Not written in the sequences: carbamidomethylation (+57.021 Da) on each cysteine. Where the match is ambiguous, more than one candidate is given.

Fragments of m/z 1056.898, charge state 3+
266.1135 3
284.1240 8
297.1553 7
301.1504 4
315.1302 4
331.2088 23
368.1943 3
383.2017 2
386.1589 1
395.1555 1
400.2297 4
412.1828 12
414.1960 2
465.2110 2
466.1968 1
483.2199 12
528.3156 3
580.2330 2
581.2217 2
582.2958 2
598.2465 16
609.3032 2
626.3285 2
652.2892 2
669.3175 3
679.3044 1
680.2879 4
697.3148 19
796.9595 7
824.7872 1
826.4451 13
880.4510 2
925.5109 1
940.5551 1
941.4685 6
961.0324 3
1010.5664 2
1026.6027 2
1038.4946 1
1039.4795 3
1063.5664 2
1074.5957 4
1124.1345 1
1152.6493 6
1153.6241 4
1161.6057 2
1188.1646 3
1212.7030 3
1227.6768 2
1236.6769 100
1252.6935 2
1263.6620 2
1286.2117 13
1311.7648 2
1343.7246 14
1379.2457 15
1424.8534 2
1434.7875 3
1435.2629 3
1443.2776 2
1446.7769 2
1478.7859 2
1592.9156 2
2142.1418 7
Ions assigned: 331.21 (y3), 1026.60 (y10), 1252.69 (y12), 1592.92 (y15), 796.96 (y15(2+)), 925.51 (y18(2+)), 961.03 (y19(2+)), 1010.57 (y20(2+)), 1074.60 (y21(2+)), 1124.13 (y22(2+)), 1152.65 (y23(2+)), 1188.16 (y24(2+)), 1236.68 (y25(2+)), 1286.21 (y26(2+)), 1343.72 (y27(2+)), 1379.25 (y28(2+)), 1443.28 (y29(2+)), 1478.79 (y30(2+)), 284.12 (b3), 412.18 (b4), 483.22 (b5), 598.25 (b6), 697.31 (b7), 1227.68 (y25-H2O(2+)), 1434.79 (y29-NH3(2+)), 266.11 (b3-H2O), 395.16 (b4-NH3), 465.21 (b5-H2O), 466.20 (b5-NH3), 580.23 (b6-H2O), 581.22 (b6-NH3), 679.30 (b7-H2O), 680.29 (b7-NH3), 669.32 (a7), 297.16 (internal PAQ), 315.13 (internal QAD), 368.19 (internal PAQA), 383.20 (internal RPE), 414.20 (internal QADV)
Assignment: DPAQADVPAGVQVAAADLARPESIPAVLDGVR (0.99)
Modified residues: none | Monoisotopic mass: 3167.6575 Da | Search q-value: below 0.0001 | Protein: Hydroxylase (FRAAL4824, Q0RGC3) | Position in protein: 29-60 | Organism: Frankia alni | Observed mass: 3167.672 Da | Order not fixed by the main ion series: D1-P2, A15-D17, L18-R20, P21-E22, S23-D29, G30-R32

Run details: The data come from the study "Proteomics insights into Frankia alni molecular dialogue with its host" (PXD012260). The sample comes from Frankia alni ACN14a. Recorded for this sample: strain: ACN14a. Protein cleavage by trypsin. The spectra were recorded on Q Exactive.